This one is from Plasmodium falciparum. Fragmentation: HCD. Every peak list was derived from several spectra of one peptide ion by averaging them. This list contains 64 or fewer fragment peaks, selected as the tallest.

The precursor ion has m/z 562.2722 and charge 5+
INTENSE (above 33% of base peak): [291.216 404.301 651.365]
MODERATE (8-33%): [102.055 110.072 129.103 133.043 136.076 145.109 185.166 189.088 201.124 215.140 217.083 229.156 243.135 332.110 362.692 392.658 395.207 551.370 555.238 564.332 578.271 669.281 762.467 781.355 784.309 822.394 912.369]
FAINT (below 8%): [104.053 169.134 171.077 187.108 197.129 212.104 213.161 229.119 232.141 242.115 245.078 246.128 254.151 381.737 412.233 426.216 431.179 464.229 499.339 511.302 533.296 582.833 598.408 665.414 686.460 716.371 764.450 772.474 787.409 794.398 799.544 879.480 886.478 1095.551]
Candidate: [iTRAQ4plex]-SYC[Carbamidomethyl]NDQSTGTLEIVSEDLSC[Carbamidomethyl]LK[iTRAQ4plex]
Conf.: 99%
Molecular formula: C111[13C]6H191N29[15N]2O44S2
Calculated mass: 2806.3245 Da
Backbone bonds with an ion: 13 of 21
Annotation: y1 = 291.216, y2 = 404.301, y3 = 564.332, y4 = 651.365, y5 = 764.450, y6 = 879.480, y8 = 1095.551, b1 = 232.141, b2 = 395.207, b3 = 555.238, b4 = 669.281, b5 = 784.309, b6 = 912.369, int(ST-H2O) = 171.077, int(IV-CO) = 185.166, int(VS) = 187.108, int(ST) = 189.088, int(TL-H2O) = 197.129, int(LS) = 201.124, int(IV) = 213.161, int(TL) = 215.140, int(SE) = 217.083, int(DL) = 229.119, int(LE) = 243.135, int(ED) = 245.078, int(SED) = 332.110, int(VSED) = 431.179, Imm-E = 102.055, Imm-C(cam) = 133.043, Imm-Y = 136.076, cleaved tag = 145.109